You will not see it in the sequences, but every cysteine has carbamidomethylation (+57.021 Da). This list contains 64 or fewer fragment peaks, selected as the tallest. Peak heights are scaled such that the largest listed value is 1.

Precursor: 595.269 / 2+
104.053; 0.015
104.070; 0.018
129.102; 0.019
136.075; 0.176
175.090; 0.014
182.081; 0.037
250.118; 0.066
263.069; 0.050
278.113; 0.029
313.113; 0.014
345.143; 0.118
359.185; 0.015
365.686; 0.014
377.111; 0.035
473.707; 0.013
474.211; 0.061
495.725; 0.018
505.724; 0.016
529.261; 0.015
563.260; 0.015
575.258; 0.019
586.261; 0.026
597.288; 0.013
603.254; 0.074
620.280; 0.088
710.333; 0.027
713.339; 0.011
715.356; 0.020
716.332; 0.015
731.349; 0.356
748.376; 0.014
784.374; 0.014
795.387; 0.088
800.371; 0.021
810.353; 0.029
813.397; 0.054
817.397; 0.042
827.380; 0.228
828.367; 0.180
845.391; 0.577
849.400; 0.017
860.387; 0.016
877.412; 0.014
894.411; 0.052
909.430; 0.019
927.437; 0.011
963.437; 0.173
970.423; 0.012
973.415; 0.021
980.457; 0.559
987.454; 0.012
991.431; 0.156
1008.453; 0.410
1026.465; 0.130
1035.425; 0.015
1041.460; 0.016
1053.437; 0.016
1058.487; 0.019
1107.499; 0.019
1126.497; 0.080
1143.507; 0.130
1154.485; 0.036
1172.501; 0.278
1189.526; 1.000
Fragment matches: 182.081 y1 | 345.143 y2 | 987.454 y7 | 1058.487 y8 | 359.185 b3 | 474.211 b4 | 603.254 b5 | 731.349 b6 | 845.391 b7 | 1008.453 b8 | 970.423 y7-NH3 | 1041.460 y8-NH3 | 713.339 b6-H2O | 827.380 b7-H2O | 828.367 b7-NH3 | 991.431 b8-NH3 | 495.725 b8-H2O^2+ | 175.090 a2 | 575.258 a5 | 817.397 a7 | 980.457 a8 | 586.261 p-H2O^2+ | 1189.526 p | 250.118 int. NY-CO | 278.113 int. NY | 104.053 immonium M | 136.075 immonium Y
Candidate: MARDEKNYY (confidence 0.99)
Mods: none | Share of listed intensity explained: 72% | Backbone bonds with an ion: 8 of 8 | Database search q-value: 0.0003 | From protein: Nucleolar protein 16 (NOP16, Q9Y3C1) | Location: 133-141 | Precursor neutral mass: 1188.523 Da

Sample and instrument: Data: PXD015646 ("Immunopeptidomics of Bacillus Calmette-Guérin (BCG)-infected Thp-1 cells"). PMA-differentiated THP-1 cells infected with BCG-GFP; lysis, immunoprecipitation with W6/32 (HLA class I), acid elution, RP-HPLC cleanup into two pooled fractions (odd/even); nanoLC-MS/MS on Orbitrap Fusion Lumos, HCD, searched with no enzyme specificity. The sample: organism: Homo sapiens infected with Mycobacterium bovis BCG; strain: THP-1; material: macrophage-like cells (PMA-differentiated); treatment: infection with BCG-GFP; extract: HLA class I-bound peptides (W6/32 immunoprecipitation); fraction: pooled odd HPLC fractions. The samples were not digested with a protease. MS used: Orbitrap Fusion Lumos.